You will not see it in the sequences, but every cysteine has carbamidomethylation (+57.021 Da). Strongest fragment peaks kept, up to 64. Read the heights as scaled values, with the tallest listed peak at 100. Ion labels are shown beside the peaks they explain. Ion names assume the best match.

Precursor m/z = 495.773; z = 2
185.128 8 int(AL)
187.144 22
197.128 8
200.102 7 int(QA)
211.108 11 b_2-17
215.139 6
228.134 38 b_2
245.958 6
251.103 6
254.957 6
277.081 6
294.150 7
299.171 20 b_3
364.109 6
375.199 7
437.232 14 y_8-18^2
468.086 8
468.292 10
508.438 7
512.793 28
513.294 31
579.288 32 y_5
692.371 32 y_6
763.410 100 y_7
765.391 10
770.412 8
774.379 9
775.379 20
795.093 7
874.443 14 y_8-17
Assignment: VQALGSPYR
Probability correct: 90%
Next best: none found
Modifications: none
Molecular formula: C44H71N13O13
Explained intensity: 56%
Cleavages seen: 3 of 8
Measured neutral mass: 989.531 Da
Stretches of unproven order: V1-Q2, G5-R9

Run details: Organism(s): Thermochaetoides thermophila. Proteolytic enzyme: trypsin. Spectra from Orbitrap Fusion Lumos, fragmentation method HCD.